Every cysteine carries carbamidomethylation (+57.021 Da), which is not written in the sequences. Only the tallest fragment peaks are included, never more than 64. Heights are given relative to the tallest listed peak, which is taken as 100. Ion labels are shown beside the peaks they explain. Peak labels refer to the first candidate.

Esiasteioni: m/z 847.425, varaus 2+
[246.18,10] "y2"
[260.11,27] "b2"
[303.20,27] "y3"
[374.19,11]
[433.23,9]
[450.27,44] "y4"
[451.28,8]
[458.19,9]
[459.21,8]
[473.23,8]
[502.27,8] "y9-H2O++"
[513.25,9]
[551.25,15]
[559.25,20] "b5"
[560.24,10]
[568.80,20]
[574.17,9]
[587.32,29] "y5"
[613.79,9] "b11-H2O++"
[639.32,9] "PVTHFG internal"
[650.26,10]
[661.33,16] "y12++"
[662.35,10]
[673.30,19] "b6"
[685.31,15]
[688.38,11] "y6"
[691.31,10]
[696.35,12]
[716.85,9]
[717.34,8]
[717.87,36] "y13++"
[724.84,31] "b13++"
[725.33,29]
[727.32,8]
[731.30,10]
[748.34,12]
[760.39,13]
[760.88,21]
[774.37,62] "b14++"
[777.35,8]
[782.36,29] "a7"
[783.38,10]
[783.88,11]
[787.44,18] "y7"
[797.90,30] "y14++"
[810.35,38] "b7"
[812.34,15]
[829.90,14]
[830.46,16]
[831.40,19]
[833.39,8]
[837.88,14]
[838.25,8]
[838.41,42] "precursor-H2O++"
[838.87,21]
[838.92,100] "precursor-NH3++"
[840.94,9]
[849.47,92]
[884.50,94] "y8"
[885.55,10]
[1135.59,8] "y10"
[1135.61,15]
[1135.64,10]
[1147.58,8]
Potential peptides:
1) VCLADNHPVTHFGVK (prob. 99%)
Share of listed intensity explained: 56%; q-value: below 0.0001; Source protein: Transcriptional regulator (BB050_00821, A0A1G5KC42); Protein positions: 4-18; Neutral mass: 1692.835 Da; Residues whose order the peaks leave open: A4-D5

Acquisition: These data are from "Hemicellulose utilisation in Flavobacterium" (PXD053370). Sample species: Flavobacterium sp. F52. Sample conditions: strain: DSM2064 (UW101); material: whole cells; medium: minimal A medium with glucose. Protease: trypsin. The mass spectrometer used for acquisition was Orbitrap Fusion.